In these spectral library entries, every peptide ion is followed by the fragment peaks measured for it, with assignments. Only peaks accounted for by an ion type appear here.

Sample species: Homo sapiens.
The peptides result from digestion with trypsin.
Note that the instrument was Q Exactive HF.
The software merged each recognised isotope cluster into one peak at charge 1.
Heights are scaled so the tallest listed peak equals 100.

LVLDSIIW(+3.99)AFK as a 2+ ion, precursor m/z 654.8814
• 159.0922,27 imm. W
• 185.1647,100 a2
• 213.1597,42 b2
• 294.1796,9 y2
• 298.1389,11 LDS-H2O internal
• 316.1511,16 LDS internal
• 365.2200,10 y3
• 429.2321,10 LDSI internal
• 538.2588,11 y4-NH3
• 555.2963,16 y4
• 983.5170,16 y8
• 1096.6003,23 y9
Estimated probability: 0.90

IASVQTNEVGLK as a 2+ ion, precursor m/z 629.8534
• 147.1125,27 y1
• 157.1333,76 a2
• 159.0755,8 AS internal
• 159.1125,71 SV-CO internal
• 169.0971,5 SV-H2O internal
• 185.1282,95 b2
• 187.1074,19 SV internal
• 201.1236,13 EV-CO internal
• 212.1018,7 QT-H2O internal
• 216.0969,5 TN internal
• 228.1345,12 VQ internal
• 229.1180,10 EV internal
• 230.1133,7 QT internal
• 244.0919,8 NE internal
• 254.1494,68 b3-H2O
• 260.1963,8 y2
• 272.1598,45 b3
• 315.1669,9 SVQ internal
• 317.2177,54 y3
• 327.1290,6 TNE-H2O internal
• 343.1577,7 NEV internal
• 345.1395,12 TNE internal
• 353.2175,13 b4-H2O
• 386.1994,5 ASVQ internal
• 416.2854,47 y4
• 444.2071,7 TNEV internal
• 444.7461,5 y8²⁺
• 473.1976,11 QTNE internal
• 545.3281,21 y5
• 760.4190,100 y7
• 870.4642,47 y8-H2O
• 871.4515,75 y8-NH3
• 888.4765,98 y8
• 987.5395,28 y9
• 1074.5757,87 y10
• 1128.5964,5 y11-NH3
• 1145.6117,41 y11
Estimated probability: 0.99

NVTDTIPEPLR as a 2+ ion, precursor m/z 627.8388
• 173.1289,9 VT-CO internal
• 175.1190,21 y1
• 186.1234,82 a2
• 197.1294,9 TI-H2O internal
• 201.1233,16 VT internal
• 214.1183,22 b2
• 215.1398,6 TI internal
• 217.0825,6 TD internal
• 227.1031,6 PE internal
• 297.1545,6 b3-H2O
• 368.2285,8 y3-NH3
• 385.2529,27 y3
• 611.3506,100 y5
• 724.4275,9 y6
• 825.4889,33 y7
• 940.5062,21 y8
• 1041.5587,55 y9
Estimated probability: 0.99